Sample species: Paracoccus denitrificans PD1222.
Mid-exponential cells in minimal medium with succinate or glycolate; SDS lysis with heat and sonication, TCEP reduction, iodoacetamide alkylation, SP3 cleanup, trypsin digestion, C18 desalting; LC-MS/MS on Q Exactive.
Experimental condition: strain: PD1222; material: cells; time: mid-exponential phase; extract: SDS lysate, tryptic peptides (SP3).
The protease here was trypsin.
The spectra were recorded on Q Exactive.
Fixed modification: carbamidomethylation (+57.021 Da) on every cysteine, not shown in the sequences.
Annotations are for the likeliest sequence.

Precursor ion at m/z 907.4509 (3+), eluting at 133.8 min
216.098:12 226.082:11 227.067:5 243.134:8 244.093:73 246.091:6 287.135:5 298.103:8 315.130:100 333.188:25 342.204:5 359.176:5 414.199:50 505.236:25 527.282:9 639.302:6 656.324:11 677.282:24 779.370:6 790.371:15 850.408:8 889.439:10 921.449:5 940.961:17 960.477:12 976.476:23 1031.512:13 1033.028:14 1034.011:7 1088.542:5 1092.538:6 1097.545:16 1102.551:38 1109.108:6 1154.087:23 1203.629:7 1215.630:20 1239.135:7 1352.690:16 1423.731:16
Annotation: {"333.188": "y3+ +TGR", "505.236": "y5+ +GD", "677.282": "y7+ +GD", "790.371": "y8+ +L", "889.439": "y9+ +V", "960.477": "y10+ +A", "1031.512": "y11+ +A", "1102.551": "y12+ +A", "1215.630": "y13+ +I", "1352.690": "y14+ +H", "1423.731": "y15+ +A", "940.961": "y20++", "976.476": "y21++ +A", "1033.028": "y22++ +I", "1097.545": "y23++ +E", "1154.087": "y24++ +I", "1203.629": "y25++ +V", "1239.135": "y26++ +A", "244.093": "b2+ +NE", "315.130": "b3+ +A", "414.199": "b4+ +V", "527.282": "b5+ +I", "656.324": "b6+ +E", "1088.542": "y23-H2O++", "226.082": "b2-H2O+", "227.067": "b2-NH3+", "298.103": "b3-NH3+", "639.302": "b6-NH3+", "216.098": "a2+", "287.135": "a3+", "243.134": "int. IE", "342.204": "int. VIE"}
Match: NEAVIEIAGDDAVAHIAAAVLGDGDTGR (99%)
Elemental formula: C114H186N34O43; Error: -3.8 ppm; Cleavages seen: 18 of 27; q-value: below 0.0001; Source protein: SufBD protein (Pden_3967, A1B939); Position in protein: 272-299; Protein's organism: Paracoccus denitrificans; Measured neutral mass: 2719.331 Da